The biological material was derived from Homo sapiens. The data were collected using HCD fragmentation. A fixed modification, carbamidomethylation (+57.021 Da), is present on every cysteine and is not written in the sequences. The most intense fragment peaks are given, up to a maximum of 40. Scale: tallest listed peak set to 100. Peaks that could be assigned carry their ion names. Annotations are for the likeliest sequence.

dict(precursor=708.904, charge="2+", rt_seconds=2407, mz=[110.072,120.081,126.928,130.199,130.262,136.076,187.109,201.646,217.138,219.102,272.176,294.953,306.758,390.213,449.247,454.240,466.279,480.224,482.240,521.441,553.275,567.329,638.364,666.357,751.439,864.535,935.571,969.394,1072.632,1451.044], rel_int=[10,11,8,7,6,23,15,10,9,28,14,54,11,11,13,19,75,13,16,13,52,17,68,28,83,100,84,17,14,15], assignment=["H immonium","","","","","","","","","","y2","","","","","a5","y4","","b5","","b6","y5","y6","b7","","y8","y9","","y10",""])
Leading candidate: GLSSHAIIATPPPR, 0.99
Mods: none; Monoisotopic mass: 1415.7885 Da; Explained intensity: 59%; Bonds covered: 8 of 13; From protein: von Willebrand factor A domain-containing protein 3B (VWA3B, Q502W6); Protein positions: 1258-1271; Order not fixed by the main ion series: G1-S4, P13-R14